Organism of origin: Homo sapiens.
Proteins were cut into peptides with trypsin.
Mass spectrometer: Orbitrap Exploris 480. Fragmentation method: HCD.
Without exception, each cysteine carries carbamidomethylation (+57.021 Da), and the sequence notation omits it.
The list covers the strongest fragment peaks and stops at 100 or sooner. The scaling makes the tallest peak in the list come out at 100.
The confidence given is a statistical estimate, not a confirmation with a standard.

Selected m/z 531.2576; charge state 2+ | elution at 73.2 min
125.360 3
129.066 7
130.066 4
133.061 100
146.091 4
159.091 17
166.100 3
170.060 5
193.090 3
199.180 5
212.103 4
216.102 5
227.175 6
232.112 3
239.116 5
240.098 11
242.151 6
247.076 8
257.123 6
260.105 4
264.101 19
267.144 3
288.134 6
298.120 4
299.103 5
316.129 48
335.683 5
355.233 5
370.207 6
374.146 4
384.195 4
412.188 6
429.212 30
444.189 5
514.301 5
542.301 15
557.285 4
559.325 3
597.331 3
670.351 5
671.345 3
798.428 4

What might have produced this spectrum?
* WELLQQMN (confidence 0.99)

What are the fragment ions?
mz,ion
133.061,y1
159.091,immonium W
199.180,int LL-CO
227.175,int LL
232.112,int QM-CO
242.151,int LQ
247.076,y2-NH3
257.123,int QQ
260.105,int QM
264.101,y2
288.134,a2
298.120,b2-H2O
316.129,b2
355.233,int LLQ
370.207,int LQQ
374.146,y3-H2O
429.212,b3
514.301,a4
542.301,b4
670.351,b5

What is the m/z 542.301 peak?
The peak at m/z 542.301 comes from b4, that is, the first 4 residues (WELL), charge 1+.

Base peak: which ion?
The peak at m/z 133.061 belongs to y1, i.e. the last residue (N), charge 1+.

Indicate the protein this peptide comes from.
Keratin, type II cytoskeletal 2 epidermal (KRT2, P35908), residues 210 to 217.